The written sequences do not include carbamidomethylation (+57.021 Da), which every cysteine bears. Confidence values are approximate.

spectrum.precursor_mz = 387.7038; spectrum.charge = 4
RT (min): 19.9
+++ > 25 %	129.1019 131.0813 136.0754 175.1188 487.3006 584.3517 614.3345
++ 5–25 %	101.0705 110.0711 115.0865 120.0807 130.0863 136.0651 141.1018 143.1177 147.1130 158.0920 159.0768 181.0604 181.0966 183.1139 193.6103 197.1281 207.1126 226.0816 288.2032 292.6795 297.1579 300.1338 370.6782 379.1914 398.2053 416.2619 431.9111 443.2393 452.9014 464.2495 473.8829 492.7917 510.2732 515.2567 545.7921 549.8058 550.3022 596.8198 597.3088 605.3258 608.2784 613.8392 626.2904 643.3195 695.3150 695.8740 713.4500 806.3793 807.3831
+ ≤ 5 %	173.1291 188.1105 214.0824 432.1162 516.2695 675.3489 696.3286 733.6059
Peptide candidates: {"SAYQDRDKPAQIR": 0.99}
Elemental formula: C65H106N22O22 | Monoisotopic mass: 1546.7852 Da | Matched intensity: 43% | Organism: Mus musculus | Measured neutral mass: 1546.786 Da
Peak identities:
175.12  y1
288.20  y2
416.26  y3
487.30  y4
584.35  y5
292.68  y5²⁺
549.81  y9²⁺
613.84  y10²⁺
159.08  b2
158.09  y1-NH3
605.33  y10-NH3²⁺
131.08  a2
297.16  int PAQ
515.26  int DRDK
101.07  imm. Q
136.08  imm. Y

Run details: Sampled organism(s): Mus musculus. Experimental condition: material: keratinocytes; genotype: Cre-inducible TurboID-MAP3K1 transgenic. Protein digestion was performed with trypsin. Acquisition details: instrument Orbitrap Eclipse, fragmentation HCD.